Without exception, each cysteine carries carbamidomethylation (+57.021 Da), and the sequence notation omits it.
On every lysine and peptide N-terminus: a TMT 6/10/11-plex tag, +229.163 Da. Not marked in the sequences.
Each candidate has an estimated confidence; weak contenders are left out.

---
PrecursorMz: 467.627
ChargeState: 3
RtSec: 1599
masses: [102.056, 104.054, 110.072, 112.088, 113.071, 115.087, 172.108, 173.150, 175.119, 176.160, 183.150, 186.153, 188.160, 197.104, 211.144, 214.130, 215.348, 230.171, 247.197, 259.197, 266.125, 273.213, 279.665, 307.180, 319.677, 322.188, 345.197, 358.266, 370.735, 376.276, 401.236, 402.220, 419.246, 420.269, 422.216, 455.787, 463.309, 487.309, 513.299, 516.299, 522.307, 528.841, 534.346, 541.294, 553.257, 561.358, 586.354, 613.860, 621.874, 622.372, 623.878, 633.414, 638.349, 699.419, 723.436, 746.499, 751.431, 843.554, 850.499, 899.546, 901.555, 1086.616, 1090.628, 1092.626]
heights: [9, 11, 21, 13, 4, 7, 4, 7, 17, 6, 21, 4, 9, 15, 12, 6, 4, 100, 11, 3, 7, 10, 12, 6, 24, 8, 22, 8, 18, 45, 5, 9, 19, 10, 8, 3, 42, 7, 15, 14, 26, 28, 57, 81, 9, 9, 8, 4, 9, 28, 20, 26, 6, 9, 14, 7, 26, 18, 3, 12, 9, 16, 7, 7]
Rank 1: DGRPLVASK
P(correct): 99%
Molecular formula: C56[13C]8H111N15[15N]2O17
Calculated mass: 1399.8553 Da
Cleavages seen: 8 of 8
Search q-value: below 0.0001
Protein match: Titin (Ttn, A2ASS6)
Position in protein: 4941-4949
Species: Mus musculus
Precursor neutral mass: 1399.859 Da
Order not shown by the fragments: none
Fragment assignments:
230.17,tag ion
541.29,b3-NH3
534.35,y3
376.28,y1
463.31,y2
528.84,y8++
751.43,b5-NH3
633.41,y4
319.68,b4-NH3++
345.20,b1
183.15,PL-CO internal
843.55,y6
513.30,b8++
112.09,Imm-R-NH3
279.67,b3++
211.14,PL internal
402.22,b2
358.27,y1-H2O
746.50,y5
214.13,GR internal
638.35,b4-NH3
850.50,b6-NH3

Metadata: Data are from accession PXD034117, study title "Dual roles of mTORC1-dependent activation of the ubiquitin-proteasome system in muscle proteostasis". Sample source (organism): Mus musculus. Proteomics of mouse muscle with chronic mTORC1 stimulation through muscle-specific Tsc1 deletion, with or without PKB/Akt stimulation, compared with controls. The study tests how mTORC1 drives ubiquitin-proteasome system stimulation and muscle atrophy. The sample: material: skeletal muscle. Protease used: trypsin. Acquisition instrument: Q Exactive HF.